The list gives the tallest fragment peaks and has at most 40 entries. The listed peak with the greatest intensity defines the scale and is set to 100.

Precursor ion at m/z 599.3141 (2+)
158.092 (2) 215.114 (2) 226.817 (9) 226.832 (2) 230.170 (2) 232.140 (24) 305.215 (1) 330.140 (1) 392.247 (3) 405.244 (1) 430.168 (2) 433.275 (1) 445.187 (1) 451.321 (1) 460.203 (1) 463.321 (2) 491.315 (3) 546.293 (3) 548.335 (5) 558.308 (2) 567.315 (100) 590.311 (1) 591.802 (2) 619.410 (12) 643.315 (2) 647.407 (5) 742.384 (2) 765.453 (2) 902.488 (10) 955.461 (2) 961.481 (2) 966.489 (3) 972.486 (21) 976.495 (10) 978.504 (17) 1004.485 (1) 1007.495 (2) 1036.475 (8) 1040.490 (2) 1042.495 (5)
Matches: {"(+304.21)-SVGVM(+15.99)GDGR": 0.99}
Calculated monoisotopic mass: 1196.6144 Da
Bond coverage: 5 of 8
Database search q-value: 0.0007
Stretches of unproven order: M5-D7, G8-R9
Peak assignments:
* 232.14 = y2
* 392.25 = b1
* 491.32 = b2
* 548.34 = b3
* 647.41 = b4
* 966.49 = b7
* 158.09 = y1-NH3
* 215.11 = y2-NH3
* 330.14 = y3-NH3
* 643.32 = y7-CH4SO
* 742.38 = y8-CH4SO
* 902.49 = b7-CH4SO
* 463.32 = a2
* 619.41 = a4
* 567.32 = precursor-CH4SO++
* 590.31 = precursor-H2O++
* 305.22 = intact tag

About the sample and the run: Cleavage enzyme: trypsin. Mass spectrometer used: Orbitrap Fusion Lumos.